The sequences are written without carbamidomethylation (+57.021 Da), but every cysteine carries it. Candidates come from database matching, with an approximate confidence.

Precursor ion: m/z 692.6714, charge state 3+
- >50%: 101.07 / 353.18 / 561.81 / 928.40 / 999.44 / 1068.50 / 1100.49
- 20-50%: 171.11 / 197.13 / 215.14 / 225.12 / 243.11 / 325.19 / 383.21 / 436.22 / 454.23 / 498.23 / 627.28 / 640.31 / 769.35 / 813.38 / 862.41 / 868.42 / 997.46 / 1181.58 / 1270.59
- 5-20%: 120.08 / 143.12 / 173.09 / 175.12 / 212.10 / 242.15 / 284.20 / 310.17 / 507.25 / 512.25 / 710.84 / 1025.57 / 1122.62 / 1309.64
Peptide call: [-17.0265]-QLQTANQQLAEVEQEHAR (prob. 0.99)
Modified residues: cyclisation to pyroglutamate on the N-terminus | Elemental formula: C86H138N28O32 | Share of listed intensity explained: 57% | Backbone bonds with an ion: 13 of 17 | From protein: Rootletin-like isoform X1 (LOC116290534, A0A6P8HCS5) | Position in protein: 1982-1999 | Residues the ladder does not order: Q1-L2, A5-Q7, H16-A17
Marked peaks:
  175.12 y1
  383.21 y3
  512.25 y4
  640.31 y5
  769.35 y6
  868.42 y7
  997.46 y8
  1068.50 y9
  1181.58 y10
  1309.64 y11
  862.41 y15²⁺
  225.12 b2
  353.18 b3
  454.23 b4
  710.84 y12-NH3²⁺
  436.22 b4-H2O
  507.25 b5-H2O
  197.13 a2
  325.19 a3
  173.09 int. TA
  242.15 int. LQ
  243.11 int. NQ
  101.07 immonium Q

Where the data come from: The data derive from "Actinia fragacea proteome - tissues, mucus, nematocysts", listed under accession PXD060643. Biological source: Actinia fragacea. Sample conditions: extract: SDT buffer protein extract, trypsin digest. Digestion was done with trypsin. Precursors were fragmented using HCD; instrument: Q Exactive HF.